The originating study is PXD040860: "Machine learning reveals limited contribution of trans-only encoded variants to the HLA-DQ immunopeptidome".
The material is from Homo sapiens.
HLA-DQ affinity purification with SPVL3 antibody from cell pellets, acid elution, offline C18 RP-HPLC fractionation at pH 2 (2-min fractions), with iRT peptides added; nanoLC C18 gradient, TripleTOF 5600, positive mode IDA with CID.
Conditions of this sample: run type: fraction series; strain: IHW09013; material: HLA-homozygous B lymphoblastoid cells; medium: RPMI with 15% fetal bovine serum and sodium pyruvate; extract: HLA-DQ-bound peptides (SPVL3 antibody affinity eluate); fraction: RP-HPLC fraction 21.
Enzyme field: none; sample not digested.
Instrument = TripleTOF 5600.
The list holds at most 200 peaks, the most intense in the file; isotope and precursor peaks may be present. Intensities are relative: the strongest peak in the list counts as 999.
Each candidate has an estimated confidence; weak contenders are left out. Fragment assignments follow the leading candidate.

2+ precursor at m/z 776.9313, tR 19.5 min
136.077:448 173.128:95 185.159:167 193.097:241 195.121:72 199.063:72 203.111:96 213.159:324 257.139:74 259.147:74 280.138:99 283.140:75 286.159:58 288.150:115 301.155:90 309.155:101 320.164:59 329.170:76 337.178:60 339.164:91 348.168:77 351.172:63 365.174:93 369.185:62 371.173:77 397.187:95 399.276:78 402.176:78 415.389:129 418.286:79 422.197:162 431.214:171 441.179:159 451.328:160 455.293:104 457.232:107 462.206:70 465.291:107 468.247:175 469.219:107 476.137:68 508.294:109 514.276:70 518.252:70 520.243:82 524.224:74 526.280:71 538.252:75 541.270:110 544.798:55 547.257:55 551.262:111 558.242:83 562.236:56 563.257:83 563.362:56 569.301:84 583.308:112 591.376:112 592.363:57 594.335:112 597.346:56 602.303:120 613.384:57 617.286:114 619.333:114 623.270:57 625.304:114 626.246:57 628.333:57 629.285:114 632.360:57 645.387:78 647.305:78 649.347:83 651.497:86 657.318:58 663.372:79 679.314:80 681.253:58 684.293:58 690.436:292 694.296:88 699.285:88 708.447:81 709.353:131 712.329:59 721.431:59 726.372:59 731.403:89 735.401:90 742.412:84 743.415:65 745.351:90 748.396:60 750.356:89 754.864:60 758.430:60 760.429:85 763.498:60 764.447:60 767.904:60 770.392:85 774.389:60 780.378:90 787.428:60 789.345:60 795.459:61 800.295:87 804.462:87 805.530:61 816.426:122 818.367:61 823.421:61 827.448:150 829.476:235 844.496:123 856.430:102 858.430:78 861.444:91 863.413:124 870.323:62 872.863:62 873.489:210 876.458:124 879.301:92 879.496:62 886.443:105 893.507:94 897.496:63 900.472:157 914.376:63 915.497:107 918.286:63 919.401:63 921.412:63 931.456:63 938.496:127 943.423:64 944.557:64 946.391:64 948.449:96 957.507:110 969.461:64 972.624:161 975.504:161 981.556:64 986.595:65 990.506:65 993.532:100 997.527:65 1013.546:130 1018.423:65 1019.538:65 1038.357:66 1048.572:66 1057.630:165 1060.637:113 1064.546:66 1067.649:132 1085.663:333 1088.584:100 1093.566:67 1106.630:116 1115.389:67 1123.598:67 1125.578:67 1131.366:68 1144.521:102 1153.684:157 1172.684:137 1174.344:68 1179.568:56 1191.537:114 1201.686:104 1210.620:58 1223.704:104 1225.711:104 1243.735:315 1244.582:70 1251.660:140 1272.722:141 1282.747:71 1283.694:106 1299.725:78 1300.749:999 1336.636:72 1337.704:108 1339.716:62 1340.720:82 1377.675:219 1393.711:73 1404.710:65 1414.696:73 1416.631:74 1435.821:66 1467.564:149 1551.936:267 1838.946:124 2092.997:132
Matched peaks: 709.353: y7, 863.413: y9 +PG, 1340.720: y13, 213.159: b2 +VI, 690.436: b6, 844.496: b8 +PG, 1085.663: b10 +QI, 1172.684: b11 +S, 1243.735: b12 +A, 1300.749: b13 +G, 748.396: y8-H2O, 1210.620: y12-NH3, 1435.821: y14-H2O, 827.448: b8-NH3, 1067.649: b10-H2O, 1225.711: b12-H2O, 613.384: b12-H2O++, 1282.747: b13-H2O, 1283.694: b13-NH3, 185.159: a2, 767.904: parent-H2O++, 283.140: internal PGQ, 136.077: imm Y
ID: VIILNHPGQISAGYA (confidence 0.99)
Mass error: +4.6 ppm | Intensity explained: 22% | Bond coverage: 7 of 14 | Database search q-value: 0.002 | Observed mass: 1551.848 Da | Order not shown by the fragments: V1-I2, I3-H6, P7-G8, Q9-I10, Y14-A15